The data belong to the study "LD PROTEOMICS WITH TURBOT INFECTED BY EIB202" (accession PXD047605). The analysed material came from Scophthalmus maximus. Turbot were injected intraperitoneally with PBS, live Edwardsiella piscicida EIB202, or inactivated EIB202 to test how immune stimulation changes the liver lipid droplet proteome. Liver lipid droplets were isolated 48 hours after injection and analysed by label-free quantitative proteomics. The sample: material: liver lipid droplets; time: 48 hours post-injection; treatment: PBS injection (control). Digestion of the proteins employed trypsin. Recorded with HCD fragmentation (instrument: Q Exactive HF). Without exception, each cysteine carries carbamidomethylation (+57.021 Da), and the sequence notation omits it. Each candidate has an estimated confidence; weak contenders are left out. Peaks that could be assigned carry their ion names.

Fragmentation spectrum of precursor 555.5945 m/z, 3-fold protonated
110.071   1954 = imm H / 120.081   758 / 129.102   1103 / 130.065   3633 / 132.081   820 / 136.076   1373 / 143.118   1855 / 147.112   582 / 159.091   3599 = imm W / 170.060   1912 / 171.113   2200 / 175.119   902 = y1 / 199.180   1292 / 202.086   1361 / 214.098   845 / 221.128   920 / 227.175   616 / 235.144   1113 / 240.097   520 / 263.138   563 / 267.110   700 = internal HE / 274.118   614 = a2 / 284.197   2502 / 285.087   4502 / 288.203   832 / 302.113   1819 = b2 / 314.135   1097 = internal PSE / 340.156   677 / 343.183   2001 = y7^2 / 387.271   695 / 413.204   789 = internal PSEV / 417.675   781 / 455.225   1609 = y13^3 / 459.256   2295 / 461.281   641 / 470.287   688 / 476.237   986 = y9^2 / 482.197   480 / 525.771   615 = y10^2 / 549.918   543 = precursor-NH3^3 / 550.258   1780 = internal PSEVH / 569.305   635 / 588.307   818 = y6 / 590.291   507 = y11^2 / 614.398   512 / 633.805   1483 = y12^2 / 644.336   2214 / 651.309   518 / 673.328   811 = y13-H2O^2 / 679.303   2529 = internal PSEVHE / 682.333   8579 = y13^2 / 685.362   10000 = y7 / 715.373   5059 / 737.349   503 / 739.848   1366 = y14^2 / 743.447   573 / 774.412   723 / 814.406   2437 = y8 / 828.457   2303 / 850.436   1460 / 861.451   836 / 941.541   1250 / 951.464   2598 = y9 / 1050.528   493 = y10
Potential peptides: {"WDPSEVHEPGSTAPR": "99%"}
PTMs: none; Calculated monoisotopic mass: 1663.7590 Da; Mass error: +1.6 ppm; Bond coverage: 10 of 14; Precursor neutral mass: 1663.762 Da; Stretches of unproven order: G10-P14
Probably co-isolated: AVLIAGQPGTGK (2+), giving y1 at 147.112, b2 at 171.113, b3 at 284.197, y5 at 459.256, y7 at 644.336, y8 at 715.373, y9 at 828.457, y10 at 941.541